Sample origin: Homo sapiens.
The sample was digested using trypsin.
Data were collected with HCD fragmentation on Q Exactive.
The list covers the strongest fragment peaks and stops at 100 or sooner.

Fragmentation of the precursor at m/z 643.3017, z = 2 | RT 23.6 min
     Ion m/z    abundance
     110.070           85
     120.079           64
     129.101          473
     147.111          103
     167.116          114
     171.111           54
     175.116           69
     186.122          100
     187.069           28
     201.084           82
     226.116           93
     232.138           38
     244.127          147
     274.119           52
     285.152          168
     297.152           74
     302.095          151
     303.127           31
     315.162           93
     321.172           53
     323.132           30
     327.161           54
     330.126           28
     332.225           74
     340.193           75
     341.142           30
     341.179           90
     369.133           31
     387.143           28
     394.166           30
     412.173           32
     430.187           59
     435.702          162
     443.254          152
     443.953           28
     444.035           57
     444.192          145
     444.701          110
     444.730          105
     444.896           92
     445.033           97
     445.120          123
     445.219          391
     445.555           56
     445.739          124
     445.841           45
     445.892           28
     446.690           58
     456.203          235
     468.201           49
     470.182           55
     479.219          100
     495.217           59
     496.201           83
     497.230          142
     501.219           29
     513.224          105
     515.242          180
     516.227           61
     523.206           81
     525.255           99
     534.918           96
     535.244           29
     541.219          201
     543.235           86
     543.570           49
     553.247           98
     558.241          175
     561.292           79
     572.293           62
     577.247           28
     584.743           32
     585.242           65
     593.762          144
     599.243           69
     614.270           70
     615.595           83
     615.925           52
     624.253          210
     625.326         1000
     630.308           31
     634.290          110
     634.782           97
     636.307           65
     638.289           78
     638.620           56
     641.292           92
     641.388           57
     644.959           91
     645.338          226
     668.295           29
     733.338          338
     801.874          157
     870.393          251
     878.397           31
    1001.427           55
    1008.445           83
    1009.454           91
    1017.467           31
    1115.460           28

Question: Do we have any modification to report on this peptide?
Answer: No, none.

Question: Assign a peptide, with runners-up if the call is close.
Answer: VANMHGDETVGR (0.99)

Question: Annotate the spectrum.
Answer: 175.116 [y1]; 232.138 [y2]; 561.292 [y5]; 733.338 [y7]; 870.393 [y8]; 435.702 [y8 2+]; 1001.427 [y9]; 501.219 [y9 2+]; 558.241 [y10 2+]; 593.762 [y11 2+]; 171.111 [b2]; 285.152 [b3]; 553.247 [b5]; 585.242 [y11-NH3 2+]; 535.244 [b5-H2O]; 525.255 [a5]; 634.290 [precursor-H2O 2+]; 634.782 [precursor-NH3 2+]; 110.070 [immonium H]

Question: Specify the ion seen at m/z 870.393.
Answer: m/z 870.393: y8, the last 8 residues (HGDETVGR), charge 1+.